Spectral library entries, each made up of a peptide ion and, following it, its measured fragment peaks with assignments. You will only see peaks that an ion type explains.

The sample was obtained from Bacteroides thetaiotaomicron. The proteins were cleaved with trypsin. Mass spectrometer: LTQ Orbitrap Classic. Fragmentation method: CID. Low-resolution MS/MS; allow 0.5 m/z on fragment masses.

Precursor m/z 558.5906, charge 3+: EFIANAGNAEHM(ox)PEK
* 550.25, int 100 y10^2
* 642.95, int 98 y12^2
* 607.44, int 70 y11^2
* 514.81, int 31 y9^2
* 466.75, int 28 y13^3
* 699.40, int 16 y13^2
* 443.18, int 15 b4-H2O
* 541.34, int 13 y10-H2O^2
* 372.15, int 12 b3-H2O
* 628.38, int 10 b6-H2O
* 486.08, int 5 y8^2
Probability: 99%

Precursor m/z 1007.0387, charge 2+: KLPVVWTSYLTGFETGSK
* 1476.69, int 100 y13
* 886.79, int 87 y16^2
* 1290.69, int 71 y12
* 1477.73, int 62 y13 M+1
* 1189.65, int 52 y11
* 725.39, int 45 y7
* 943.32, int 45 y17^2
* 826.53, int 44 y8
* 1771.87, int 40 y16
* 998.32, int 38 p-H2O^2
* 939.54, int 36 y9
* 1575.75, int 36 y14
* 1291.64, int 31 y12 M+1
* 1102.56, int 27 y10
* 1772.88, int 27 y16 M+1
* 1187.66, int 21 b10
* 1288.64, int 20 b11
* 1190.62, int 20 y11 M+1
* 1576.77, int 19 y14 M+1
* 824.62, int 15 b7
* 1188.84, int 14 b10 M+1
* 723.43, int 14 b6
* 940.64, int 13 y9 M+1
* 1621.84, int 13 b14
* 827.53, int 13 y8 M+1
* 537.39, int 12 b5
* 934.30, int 12 b17^2 or y17-H2O^2
* 1103.61, int 11 y10 M+1
* 1074.70, int 11 b9
* 726.44, int 11 y7 M+1
* 392.28, int 11 y4
* 521.35, int 10 y5
* 911.45, int 9 b8
* 668.32, int 9 y6
Probability: 99%

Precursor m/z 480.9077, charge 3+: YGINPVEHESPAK
* 639.59, int 100 y12^2
* 554.55, int 89 y10^2
* 611.05, int 80 y11^2
* 497.50, int 48 y9^2
* 221.11, int 12 b2
* 448.17, int 5 b4
* 797.45, int 5 y7
* 668.48, int 4 y6
* 407.84, int 4 y11^3
* 402.40, int 3 y4
* 993.56, int 3 y9
* 193.18, int 3 a2
* 647.91, int 2 b12^2
* 315.35, int 2 y3
* 147.21, int 2 y1
Probability: 99%

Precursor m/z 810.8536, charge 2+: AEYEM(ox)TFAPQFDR
* 662.45, int 100 y5
* 733.46, int 50 y6
* 959.39, int 39 b8
* 941.36, int 33 b8-H2O
* 663.43, int 23 y5 M+1
* 888.31, int 18 b7
* 960.38, int 15 b8 M+1
* 801.90, int 15 p-H2O^2
* 870.34, int 14 b7-H2O
* 711.09, int 13 y11^2
* 734.47, int 13 y6 M+1
* 942.44, int 13 b8-H2O M+1
* 880.51, int 13 y7
* 981.56, int 9 y8
* 889.31, int 6 b7 M+1
* 1128.54, int 6 y9
* 723.27, int 5 b6-H2O
* 741.34, int 4 b6
* 437.37, int 4 y3
* 1184.43, int 4 b10
* 881.65, int 4 y7 M+1
* 982.58, int 4 y8 M+1
* 640.26, int 3 b5
* 290.30, int 3 y2
* 1331.52, int 3 b11
* 1129.63, int 2 y9 M+1
* 1332.59, int 2 b11 M+1
Probability: 99%

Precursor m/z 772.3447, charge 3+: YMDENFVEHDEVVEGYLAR
* 1011.08, int 100 y17^2
* 754.69, int 60 b12^2
* 708.51, int 51 y6
* 579.45, int 48 y5
* 807.63, int 44 y7
* 868.85, int 28 b14^2
* 1035.49, int 21 b17^2 or y9
* 804.30, int 21 b13^2
* 758.48, int 18 y13^2
* 705.54, int 14 b11^2
* 709.42, int 12 y6 M+1
* 522.46, int 10 y4
* 953.59, int 9 y16^2
* 1026.62, int 8 b17-H2O^2
Probability: 99%